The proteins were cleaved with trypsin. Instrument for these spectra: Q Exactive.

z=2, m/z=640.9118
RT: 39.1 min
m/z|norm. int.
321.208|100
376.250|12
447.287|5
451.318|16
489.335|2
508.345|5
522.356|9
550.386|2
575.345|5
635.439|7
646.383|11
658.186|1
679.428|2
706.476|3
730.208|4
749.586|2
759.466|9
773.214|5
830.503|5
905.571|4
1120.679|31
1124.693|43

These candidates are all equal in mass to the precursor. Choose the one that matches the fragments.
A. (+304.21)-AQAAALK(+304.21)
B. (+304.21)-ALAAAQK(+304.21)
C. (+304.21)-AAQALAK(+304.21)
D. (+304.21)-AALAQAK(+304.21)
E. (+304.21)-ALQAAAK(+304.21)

Option C.

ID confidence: secure, 99%
Annotation: b_1 = 376.25 | b_2 = 447.29 | y_1 = 451.32 | y_2 = 522.36 | b_3 = 575.35 | y_3 = 635.44 | b_4 = 646.38 | y_4 = 706.48 | b_5 = 759.47 | b_6 = 830.50 | y_6 = 905.57